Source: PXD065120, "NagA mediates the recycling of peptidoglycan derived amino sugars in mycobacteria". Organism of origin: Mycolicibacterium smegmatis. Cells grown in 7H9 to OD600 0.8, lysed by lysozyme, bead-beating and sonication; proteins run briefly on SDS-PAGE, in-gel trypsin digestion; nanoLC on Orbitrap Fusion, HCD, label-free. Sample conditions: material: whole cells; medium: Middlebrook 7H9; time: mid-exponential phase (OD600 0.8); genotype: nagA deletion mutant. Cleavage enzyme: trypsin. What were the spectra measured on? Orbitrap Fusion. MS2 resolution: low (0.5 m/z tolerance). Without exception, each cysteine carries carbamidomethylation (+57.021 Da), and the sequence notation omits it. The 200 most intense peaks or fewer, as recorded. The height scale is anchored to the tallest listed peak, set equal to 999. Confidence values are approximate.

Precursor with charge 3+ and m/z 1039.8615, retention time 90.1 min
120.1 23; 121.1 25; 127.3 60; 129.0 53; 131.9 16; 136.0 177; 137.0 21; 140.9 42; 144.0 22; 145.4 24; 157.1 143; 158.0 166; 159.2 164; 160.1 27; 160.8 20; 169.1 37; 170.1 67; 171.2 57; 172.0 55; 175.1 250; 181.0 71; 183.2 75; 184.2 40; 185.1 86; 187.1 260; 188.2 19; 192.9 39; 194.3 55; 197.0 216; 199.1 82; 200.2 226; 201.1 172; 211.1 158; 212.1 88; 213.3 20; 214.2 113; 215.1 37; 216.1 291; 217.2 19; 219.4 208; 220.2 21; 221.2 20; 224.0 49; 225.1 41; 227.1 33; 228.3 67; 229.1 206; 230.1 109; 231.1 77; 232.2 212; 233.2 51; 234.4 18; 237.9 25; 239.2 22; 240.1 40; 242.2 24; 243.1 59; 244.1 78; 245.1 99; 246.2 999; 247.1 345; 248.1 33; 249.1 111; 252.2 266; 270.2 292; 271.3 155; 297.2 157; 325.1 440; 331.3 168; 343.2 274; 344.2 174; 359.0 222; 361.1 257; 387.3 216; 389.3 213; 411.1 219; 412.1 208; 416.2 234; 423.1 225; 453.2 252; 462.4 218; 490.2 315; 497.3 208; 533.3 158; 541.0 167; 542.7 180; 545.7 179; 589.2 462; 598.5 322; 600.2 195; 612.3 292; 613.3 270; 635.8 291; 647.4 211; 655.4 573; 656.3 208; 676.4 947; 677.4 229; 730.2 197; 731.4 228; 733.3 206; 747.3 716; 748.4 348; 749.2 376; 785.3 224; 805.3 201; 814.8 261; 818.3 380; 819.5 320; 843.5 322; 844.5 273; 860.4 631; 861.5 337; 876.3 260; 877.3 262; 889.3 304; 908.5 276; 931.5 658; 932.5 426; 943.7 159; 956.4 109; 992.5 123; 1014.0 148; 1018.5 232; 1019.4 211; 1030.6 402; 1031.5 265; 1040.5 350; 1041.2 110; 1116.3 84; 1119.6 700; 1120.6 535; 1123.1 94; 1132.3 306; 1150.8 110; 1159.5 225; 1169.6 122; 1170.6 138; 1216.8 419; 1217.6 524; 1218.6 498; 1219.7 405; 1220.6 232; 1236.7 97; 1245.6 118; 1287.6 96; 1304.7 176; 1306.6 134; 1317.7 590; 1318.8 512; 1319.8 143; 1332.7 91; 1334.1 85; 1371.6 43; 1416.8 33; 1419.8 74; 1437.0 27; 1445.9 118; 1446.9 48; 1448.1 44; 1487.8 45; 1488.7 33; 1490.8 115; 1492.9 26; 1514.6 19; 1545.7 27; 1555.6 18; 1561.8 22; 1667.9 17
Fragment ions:
| m/z | ion |
|---|---|
| 120.1 | F immonium |
| 175.1 | y1 |
| 181.0 | y3^2+ |
| 229.1 | b2-H2O or y2-NH3 |
| 246.2 | y2 |
| 361.1 | y3 |
| 462.4 | b5 |
| 490.2 | y4 |
| 589.2 | y5 |
| 676.4 | y6 |
| 677.4 | y6 isotope |
| 747.3 | y7 |
| 748.4 | y7 isotope |
| 843.5 | y8-NH3 |
| 860.4 | y8 |
| 861.5 | y8 isotope |
| 931.5 | y9 |
| 932.5 | y9 isotope |
| 1030.6 | y10 |
| 1031.5 | y10 isotope |
| 1159.5 | y11 |
| 1216.8 | y12 |
| 1287.6 | b14-NH3 |
| 1304.7 | b14 |
| 1317.7 | y13 |
| 1318.8 | y13 isotope |
| 1416.8 | y14 |
| 1487.8 | y15 |
| 1488.7 | y15 isotope |
ID: VFAGSSTATAPVTNPATGAVTGEVALASVEDAR
ID confidence: near certain
Elemental formula: C133H217N37O49 | Monoisotopic mass: 3116.5626 Da | Mass error: +0.0 ppm | Matched intensity: 32% | Protein's organism: Mycolicibacterium smegmatis | Measured neutral mass: 3116.563 Da | Order taken from the database: V1-S5, S6-N14, P15-G18